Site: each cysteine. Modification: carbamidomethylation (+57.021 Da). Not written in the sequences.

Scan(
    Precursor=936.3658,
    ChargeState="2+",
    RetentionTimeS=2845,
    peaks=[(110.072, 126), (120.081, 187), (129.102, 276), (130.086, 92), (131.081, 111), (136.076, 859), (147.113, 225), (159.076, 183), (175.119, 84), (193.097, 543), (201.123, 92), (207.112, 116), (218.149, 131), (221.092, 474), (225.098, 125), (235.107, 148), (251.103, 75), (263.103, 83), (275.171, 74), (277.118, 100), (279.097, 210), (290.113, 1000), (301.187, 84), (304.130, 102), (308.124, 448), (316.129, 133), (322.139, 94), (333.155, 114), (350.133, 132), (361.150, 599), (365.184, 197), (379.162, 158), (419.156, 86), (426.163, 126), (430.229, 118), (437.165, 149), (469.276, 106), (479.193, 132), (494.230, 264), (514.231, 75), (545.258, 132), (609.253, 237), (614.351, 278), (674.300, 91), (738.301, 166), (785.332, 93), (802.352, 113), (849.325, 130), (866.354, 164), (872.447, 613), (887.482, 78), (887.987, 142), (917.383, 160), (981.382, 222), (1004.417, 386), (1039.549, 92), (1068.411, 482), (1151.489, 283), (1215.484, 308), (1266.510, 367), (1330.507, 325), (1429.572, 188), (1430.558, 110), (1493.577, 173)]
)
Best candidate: GYSAYDFSDQEDEM(ox)AK
Estimated confidence: near certain
Could also be: n/a
Modifications: oxidation on M14; Elemental formula: C79H110N18O33S; Monoisotopic mass: 1870.7203 Da; Precursor error: -1.8 ppm; Bond coverage: 14 of 15; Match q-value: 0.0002; Protein's organism: Homo sapiens
Explained peaks: {"imm. F": 120.08, "y1-H2O": 129.10, "y1-NH3": 130.09, "int(SA-CO)": 131.08, "imm. Y": 136.08, "y1": 147.11, "int(SA)": 159.08, "a2": 193.10, "y2-NH3": 201.12, "int(AY-CO)": 207.11, "y2": 218.15, "b2": 221.09, "int(AY)": 235.11, "int(YS)": 251.10, "int(DF)": 263.10, "int(YD)": 279.10, "b3-H2O": 290.11, "y3-CH4SO": 301.19, "int(YSA-H2O)": 304.13, "b3": 308.12, "int(YSA)": 322.14, "int(AYD)": 350.13, "b4-H2O": 361.15, "y3": 365.18, "b4": 379.16, "int(YDF)": 426.16, "y4-CH4SO": 430.23, "int(SAYD)": 437.17, "y4": 494.23, "y5-CH4SO": 545.26, "y5": 609.25, "y6-CH4SO": 674.30, "y6": 738.30, "y7-CH4SO": 802.35, "y7-NH3": 849.33, "y7": 866.35, "y8-CH4SO": 917.38, "y8": 981.38, "y9-CH4SO": 1004.42, "y9": 1068.41, "y10-CH4SO": 1151.49, "y10": 1215.48, "y11-CH4SO": 1266.51, "y11": 1330.51, "y12-CH4SO": 1429.57, "y12": 1493.58}

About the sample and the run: This sample is of Homo sapiens origin. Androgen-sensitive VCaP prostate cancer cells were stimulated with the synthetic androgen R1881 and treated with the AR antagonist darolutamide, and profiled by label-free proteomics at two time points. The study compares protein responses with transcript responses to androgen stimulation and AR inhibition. Experimental condition: strain: VCaP; material: prostate cancer cell line. Digested with trypsin. Instrument = Q Exactive Plus; fragmentation = HCD.